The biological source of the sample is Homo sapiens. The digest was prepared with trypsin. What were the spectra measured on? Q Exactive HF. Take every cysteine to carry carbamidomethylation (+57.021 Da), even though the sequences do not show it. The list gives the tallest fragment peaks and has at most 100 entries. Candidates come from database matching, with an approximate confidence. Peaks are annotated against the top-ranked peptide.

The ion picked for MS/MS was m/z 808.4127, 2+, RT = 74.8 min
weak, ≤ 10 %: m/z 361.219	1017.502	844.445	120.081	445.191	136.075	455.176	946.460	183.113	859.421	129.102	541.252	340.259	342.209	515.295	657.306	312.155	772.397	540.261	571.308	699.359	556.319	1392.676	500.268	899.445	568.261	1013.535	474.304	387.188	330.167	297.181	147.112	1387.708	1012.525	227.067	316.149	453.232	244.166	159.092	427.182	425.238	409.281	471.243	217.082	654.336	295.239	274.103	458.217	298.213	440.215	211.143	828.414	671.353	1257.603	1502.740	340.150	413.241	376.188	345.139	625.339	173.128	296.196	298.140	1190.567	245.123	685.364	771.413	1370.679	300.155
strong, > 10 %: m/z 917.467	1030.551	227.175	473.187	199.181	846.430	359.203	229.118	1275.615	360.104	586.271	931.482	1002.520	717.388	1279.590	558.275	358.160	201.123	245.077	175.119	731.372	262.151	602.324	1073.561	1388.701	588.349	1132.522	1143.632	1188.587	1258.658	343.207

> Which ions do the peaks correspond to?
175.119 (y1), 199.181 (internal II-CO), 201.123 (a2), 217.082 (internal DE-CO), 227.067 (internal DE-H2O), 227.175 (internal II), 229.118 (b2), 245.077 (internal DE), 245.123 (y2-NH3), 262.151 (y2), 298.213 (internal IIA), 330.167 (a3), 340.150 (b3-H2O), 343.207 (y3-H2O), 358.160 (b3), 360.104 (internal DED), 361.219 (y3), 413.241 (internal DIIA), 445.191 (a4), 455.176 (b4-H2O), 471.243 (internal EDII), 473.187 (b4), 474.304 (y4), 558.275 (a5), 568.261 (b5-H2O), 586.271 (b5), 588.349 (y5), 699.359 (b6), 717.388 (y6), 828.414 (y7-H2O), 846.430 (y7), 917.467 (y8), 1030.551 (y9), 1143.632 (y10), 1258.658 (y11), 1370.679 (y12-NH3), 1387.708 (y12), 1502.740 (y13)

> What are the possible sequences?
* LDEDIIAEENIVSR (99%)